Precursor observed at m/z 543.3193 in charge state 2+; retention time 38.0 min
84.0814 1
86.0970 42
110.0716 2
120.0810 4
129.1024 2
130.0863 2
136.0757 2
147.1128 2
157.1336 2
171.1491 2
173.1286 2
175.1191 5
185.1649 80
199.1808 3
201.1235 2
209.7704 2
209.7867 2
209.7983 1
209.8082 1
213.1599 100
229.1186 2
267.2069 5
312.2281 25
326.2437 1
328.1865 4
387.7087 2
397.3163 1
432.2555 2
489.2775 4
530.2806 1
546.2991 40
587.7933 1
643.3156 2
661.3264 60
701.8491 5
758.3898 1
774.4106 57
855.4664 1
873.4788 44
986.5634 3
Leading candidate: VLVIDGGGSLR (confident, 99%)
PTMs: none
Precursor mass error: -0.0 ppm
Explained intensity: 92%
Cleavages seen: 8 of 10
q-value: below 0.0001
Protein: Putative 4-hydroxy-4-methyl-2-oxoglutarate aldolase (H16_A2230, Q0K9J4)
Protein positions: 65-75
Organism: Cupriavidus necator
Measured neutral mass: 1084.624 Da
Fragment annotation:
84.0814 1 n/a
86.0970 42 immonium L/I
110.0716 2 n/a
120.0810 4 n/a
129.1024 2 n/a
130.0863 2 n/a
136.0757 2 n/a
147.1128 2 n/a
157.1336 2 n/a
171.1491 2 n/a
173.1286 2 internal-SL-CO
175.1191 5 y1
185.1649 80 a2
199.1808 3 n/a
201.1235 2 internal-SL
209.7704 2 n/a
209.7867 2 n/a
209.7983 1 n/a
209.8082 1 n/a
213.1599 100 b2
229.1186 2 internal-ID
267.2069 5 n/a
312.2281 25 b3
326.2437 1 internal-LVI
328.1865 4 internal-VID
387.7087 2 y8(2+)
397.3163 1 n/a
432.2555 2 y4
489.2775 4 y5
530.2806 1 n/a
546.2991 40 y6
587.7933 1 n/a
643.3156 2 y7-H2O
661.3264 60 y7
701.8491 5 n/a
758.3898 1 n/a
774.4106 57 y8
855.4664 1 y9-H2O
873.4788 44 y9
986.5634 3 y10

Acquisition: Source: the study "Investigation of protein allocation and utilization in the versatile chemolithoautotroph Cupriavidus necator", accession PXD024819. organism=Cupriavidus necator H16. Conditions of this sample: strain: H16 (DSM 428); genome: GCA_000009285.2; material: whole cells; setting: chemostat steady state; medium: minimal medium, ammonium limitation (fructose carbon source); dilution rate: 0.20 per hour. Digestion of the proteins employed trypsin. Fragmentation: HCD; instrument: Q Exactive HF.